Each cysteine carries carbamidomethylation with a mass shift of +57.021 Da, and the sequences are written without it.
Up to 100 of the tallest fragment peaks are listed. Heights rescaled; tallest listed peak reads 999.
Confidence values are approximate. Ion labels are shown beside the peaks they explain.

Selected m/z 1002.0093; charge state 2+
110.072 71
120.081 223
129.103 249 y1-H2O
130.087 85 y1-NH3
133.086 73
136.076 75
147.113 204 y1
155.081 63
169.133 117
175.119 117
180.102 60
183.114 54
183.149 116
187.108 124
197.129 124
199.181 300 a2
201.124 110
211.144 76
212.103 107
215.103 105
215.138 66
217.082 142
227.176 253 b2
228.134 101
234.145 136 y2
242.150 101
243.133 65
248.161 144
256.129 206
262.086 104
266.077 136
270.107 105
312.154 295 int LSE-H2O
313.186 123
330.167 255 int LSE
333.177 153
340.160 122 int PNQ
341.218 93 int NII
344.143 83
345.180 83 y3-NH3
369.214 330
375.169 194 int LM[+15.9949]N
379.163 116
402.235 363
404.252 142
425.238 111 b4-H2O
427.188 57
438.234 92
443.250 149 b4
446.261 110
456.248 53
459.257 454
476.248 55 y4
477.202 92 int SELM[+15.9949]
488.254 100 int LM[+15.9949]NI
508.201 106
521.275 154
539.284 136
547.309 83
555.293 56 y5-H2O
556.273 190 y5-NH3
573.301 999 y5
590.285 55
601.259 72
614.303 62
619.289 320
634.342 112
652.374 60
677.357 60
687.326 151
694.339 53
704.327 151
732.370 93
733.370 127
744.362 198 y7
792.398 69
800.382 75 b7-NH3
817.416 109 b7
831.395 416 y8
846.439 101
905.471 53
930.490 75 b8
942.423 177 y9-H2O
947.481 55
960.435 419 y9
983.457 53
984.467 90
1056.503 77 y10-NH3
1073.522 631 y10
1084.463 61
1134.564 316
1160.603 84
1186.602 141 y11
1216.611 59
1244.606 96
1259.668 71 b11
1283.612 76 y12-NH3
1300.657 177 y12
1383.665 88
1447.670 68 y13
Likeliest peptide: ILSELM[+15.9949]NIIESGNPNQSK, secure, 99%
Calculated mass: 2002.0041 Da | Mass error: -0.0 ppm | Intensity explained: 46% | Bonds covered: 13 of 17

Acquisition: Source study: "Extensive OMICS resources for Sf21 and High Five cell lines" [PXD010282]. The study covers Spodoptera frugiperda and Trichoplusia ni. Sample conditions: strain: Sf21; material: cells; extract: tryptic peptides, high pH reversed-phase prefractionated; method: MaxQuant Andromeda peak list, HCD FTMS. Protease for the digest: trypsin. Charge deconvolution was applied to those fragments whose charge was readable.